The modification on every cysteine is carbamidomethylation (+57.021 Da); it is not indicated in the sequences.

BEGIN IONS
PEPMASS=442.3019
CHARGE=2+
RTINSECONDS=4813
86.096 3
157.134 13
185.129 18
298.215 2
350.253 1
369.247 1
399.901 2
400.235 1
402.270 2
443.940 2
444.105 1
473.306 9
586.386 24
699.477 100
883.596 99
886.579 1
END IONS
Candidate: ALILAAALK, fair, 80%
Matched peaks: [(86.096, "immonium L/I"), (157.134, "a2"), (185.129, "b2"), (298.215, "b3"), (369.247, "internal ILAA"), (402.270, "y4"), (473.306, "y5"), (586.386, "y6"), (699.477, "y7"), (883.596, "p")]

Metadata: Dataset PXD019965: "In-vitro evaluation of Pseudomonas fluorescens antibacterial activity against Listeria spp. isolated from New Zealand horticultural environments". Species of origin: Pseudomonas fluorescens. Sample details: material: cells; medium: BHI broth; time: 24 h growth; extract: whole-cell lysate, tryptic digest. Digest: trypsin. The peptides were measured on TripleTOF 6600.